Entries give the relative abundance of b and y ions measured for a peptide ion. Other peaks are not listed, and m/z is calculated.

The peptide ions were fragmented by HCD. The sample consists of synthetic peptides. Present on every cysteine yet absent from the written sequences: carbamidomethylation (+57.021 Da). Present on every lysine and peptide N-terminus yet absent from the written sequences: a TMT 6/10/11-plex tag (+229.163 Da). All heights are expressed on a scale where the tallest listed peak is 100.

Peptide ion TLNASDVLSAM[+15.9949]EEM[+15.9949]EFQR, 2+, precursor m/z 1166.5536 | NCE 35
-----
175.119|37 = y(1)
303.178|8 = y(2)
331.218|63 = b(1)
444.302|42 = b(2)
450.246|24 = y(3)
558.345|47 = b(3)
579.289|11 = y(4)
629.382|29 = b(4)
716.414|13 = b(5)
726.324|3 = y(5)
831.441|100 = b(6)
855.367|3 = y(6)
930.509|39 = b(7)
1043.593|29 = b(8)
1130.625|16 = b(9)
1201.663|8 = b(10)
-----

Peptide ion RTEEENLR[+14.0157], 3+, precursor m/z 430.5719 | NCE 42
-----
189.135|100 = y(1)
193.639|11 = b(1)^2+
302.219|20 = y(2)
308.684|21 = b(3)^2+
373.206|16 = b(4)^2+
416.262|31 = y(3)
437.727|28 = b(5)^2+
494.749|38 = b(6)^2+
545.304|36 = y(4)
674.347|19 = y(5)
745.404|10 = b(4)
803.389|9 = y(6)
904.437|13 = y(7)
988.490|8 = b(6)
-----

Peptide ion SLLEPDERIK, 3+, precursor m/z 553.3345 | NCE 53
-----
317.202|100 = b(1)
323.234|13 = y(3)^2+
376.276|57 = y(1)
387.755|23 = y(4)^2+
430.286|73 = b(2)
489.360|23 = y(2)
493.795|2 = y(6)^2+
543.370|24 = b(3)
672.413|10 = b(4)
774.503|4 = y(4)
884.493|2 = b(6)
986.583|1 = y(6)
-----

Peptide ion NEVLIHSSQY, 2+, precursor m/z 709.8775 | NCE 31
-----
310.140|4 = y(2)
344.213|2 = b(1)
397.172|1 = y(3)
468.279|27 = b(6)^2+
473.256|8 = b(2)
484.204|2 = y(4)
511.795|26 = b(7)^2+
555.311|8 = b(8)^2+
572.324|22 = b(3)
619.341|16 = b(9)^2+
621.263|15 = y(5)
685.408|67 = b(4)
734.347|3 = y(6)
798.492|100 = b(5)
847.431|1 = y(7)
935.551|13 = b(6)
946.499|1 = y(8)
1022.583|4 = b(7)
1109.615|2 = b(8)
-----

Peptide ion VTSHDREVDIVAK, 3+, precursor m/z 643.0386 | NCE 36
-----
329.239|18 = b(1)
376.276|33 = y(1)
385.206|6 = b(5)^2+
430.286|4 = b(2)
447.313|38 = y(2)
463.256|8 = b(6)^2+
517.318|9 = b(3)
527.778|7 = b(7)^2+
546.381|26 = y(3)
577.312|9 = b(8)^2+
579.856|31 = y(8)^2+
634.825|100 = b(9)^2+
654.377|6 = b(4)
659.465|51 = y(4)
691.367|10 = b(10)^2+
740.901|10 = b(11)^2+
769.404|25 = b(5)
774.492|16 = y(5)
776.420|9 = b(12)^2+
799.939|17 = y(12)^2+
873.561|5 = y(6)
1002.603|9 = y(7)
1268.643|6 = b(9)
-----

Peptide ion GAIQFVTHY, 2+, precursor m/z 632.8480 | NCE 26
-----
319.140|53 = y(2)
358.229|1 = b(2)
420.188|34 = y(3)
471.313|6 = b(3)
519.256|3 = y(4)
542.311|47 = b(8)^2+
599.371|19 = b(4)
666.325|3 = y(5)
746.440|38 = b(5)
794.383|2 = y(6)
845.508|64 = b(6)
946.556|100 = b(7)
-----

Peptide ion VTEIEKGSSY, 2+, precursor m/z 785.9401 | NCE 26
-----
329.239|66 = b(1)
430.286|16 = b(2)
559.329|45 = b(3)
579.860|43 = b(6)^2+
608.371|26 = b(7)^2+
651.887|56 = b(8)^2+
672.413|27 = b(4)
695.403|61 = b(9)^2+
770.425|45 = y(5)
801.456|41 = b(5)
899.467|36 = y(6)
1012.551|35 = y(7)
1141.594|21 = y(8)
1242.641|100 = y(9)
-----

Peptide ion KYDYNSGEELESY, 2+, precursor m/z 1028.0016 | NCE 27
-----
182.081|6 = y(1)
269.113|9 = y(2)
398.156|2 = y(3)
511.240|2 = y(4)
587.428|5 = b(1)
615.332|6 = b(6)^2+
640.282|1 = y(5)
643.843|4 = b(7)^2+
708.364|25 = b(8)^2+
750.491|2 = b(2)
772.885|89 = b(9)^2+
829.427|65 = b(10)^2+
865.518|17 = b(3)
893.949|100 = b(11)^2+
937.465|33 = b(12)^2+
1142.625|4 = b(5)
1190.485|2 = y(10)
1229.657|2 = b(6)
1286.678|1 = b(7)
1415.721|2 = b(8)
1544.763|2 = b(9)
-----

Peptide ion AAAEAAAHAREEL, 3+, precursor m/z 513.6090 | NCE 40
-----
132.102|6 = y(1)
301.207|11 = b(1)
372.244|25 = b(2)
377.696|36 = y(6)^2+
413.214|5 = y(7)^2+
443.282|51 = b(3)
448.733|2 = y(8)^2+
461.751|3 = b(8)^2+
484.251|2 = y(9)^2+
546.288|10 = y(4)
572.324|100 = b(4)
575.320|2 = b(10)^2+
617.325|52 = y(5)
643.361|71 = b(5)
704.363|2 = b(12)^2+
714.398|36 = b(6)
754.384|39 = y(6)
785.435|15 = b(7)
825.421|25 = y(7)
896.458|11 = y(8)
967.496|5 = y(9)
1096.538|1 = y(10)
-----

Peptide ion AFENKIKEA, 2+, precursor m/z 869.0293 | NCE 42
-----
301.207|100 = b(1)
448.276|46 = b(2)
523.852|5 = y(5)^2+
524.813|21 = b(5)^2+
576.355|68 = y(3)
577.318|48 = b(3)
580.874|14 = y(6)^2+
581.355|9 = b(6)^2+
645.395|4 = y(7)^2+
689.440|36 = y(4)
691.361|40 = b(4)
718.929|12 = y(8)^2+
759.984|25 = b(7)^2+
824.505|16 = b(8)^2+
1046.697|11 = y(5)
1048.619|52 = b(5)
1160.740|19 = y(6)
1161.703|34 = b(6)
1289.783|16 = y(7)
1436.851|11 = y(8)
-----

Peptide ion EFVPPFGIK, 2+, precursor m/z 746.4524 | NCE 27
-----
359.213|13 = b(1)
376.276|11 = y(1)
444.281|20 = y(6)^2+
489.360|2 = y(2)
506.281|21 = b(2)
546.381|5 = y(3)
605.350|100 = b(3)
693.450|2 = y(4)
702.402|3 = b(4)
790.502|7 = y(5)
887.555|83 = y(6)
946.524|2 = b(6)
986.624|5 = y(7)
1003.545|1 = b(7)
1116.629|2 = b(8)
1133.692|4 = y(8)
-----

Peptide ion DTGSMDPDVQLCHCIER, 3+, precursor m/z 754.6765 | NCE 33
-----
175.119|15 = y(1)
304.162|7 = y(2)
345.197|9 = b(1)
357.671|6 = y(5)^2+
417.246|7 = y(3)
437.687|7 = y(6)^2+
446.245|4 = b(2)
494.229|3 = y(7)^2+
503.266|8 = b(3)
558.258|2 = y(8)^2+
577.276|15 = y(4)
590.298|26 = b(4)
607.792|6 = y(9)^2+
713.832|13 = y(11)^2+
714.335|35 = y(5)
721.339|15 = b(5)
836.366|100 = b(6)
874.366|38 = y(6)
987.450|29 = y(7)
1048.445|47 = b(8)
1115.508|19 = y(8)
1147.514|8 = b(9)
1214.577|5 = y(9)
1329.604|2 = y(10)
1426.657|2 = y(11)
-----

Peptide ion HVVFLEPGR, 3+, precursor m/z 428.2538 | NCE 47
-----
165.100|2 = y(3)^2+
175.119|29 = y(1)
184.118|9 = b(1)^2+
232.140|7 = y(2)
233.652|3 = b(2)^2+
283.187|1 = b(3)^2+
329.193|47 = y(3)
367.229|100 = b(1)
458.236|3 = y(4)
466.298|31 = b(2)
565.366|7 = b(3)
571.320|4 = y(5)
718.388|2 = y(6)
-----